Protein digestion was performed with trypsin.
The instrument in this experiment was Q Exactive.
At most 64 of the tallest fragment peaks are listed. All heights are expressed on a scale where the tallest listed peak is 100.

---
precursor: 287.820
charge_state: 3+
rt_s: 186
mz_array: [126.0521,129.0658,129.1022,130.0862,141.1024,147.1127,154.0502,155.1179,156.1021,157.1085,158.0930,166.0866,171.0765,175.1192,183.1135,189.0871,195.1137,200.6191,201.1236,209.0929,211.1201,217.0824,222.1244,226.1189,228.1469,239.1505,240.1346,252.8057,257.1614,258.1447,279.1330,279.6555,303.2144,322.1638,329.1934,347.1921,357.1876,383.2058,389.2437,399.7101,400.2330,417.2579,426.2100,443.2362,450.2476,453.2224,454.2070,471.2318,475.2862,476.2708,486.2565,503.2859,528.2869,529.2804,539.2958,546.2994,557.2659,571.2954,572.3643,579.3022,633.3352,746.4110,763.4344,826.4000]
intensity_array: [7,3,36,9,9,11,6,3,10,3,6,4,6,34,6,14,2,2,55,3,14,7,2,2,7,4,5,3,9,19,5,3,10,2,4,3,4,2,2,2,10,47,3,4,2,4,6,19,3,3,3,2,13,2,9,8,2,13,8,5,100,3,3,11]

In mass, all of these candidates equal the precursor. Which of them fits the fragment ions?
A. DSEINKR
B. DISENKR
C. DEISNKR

Option: B; peptide: DISENKR.

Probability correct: 0.99
What each peak is:
157.1085,y1-18
158.0930,y1-17
175.1192,y1
189.0871,internal SE-28
200.6191,y3-17^2
201.1236,a2
217.0824,internal SE
303.2144,y2
400.2330,y3-17
417.2579,y3
528.2869,y4-18
546.2994,y4
633.3352,y5
746.4110,y6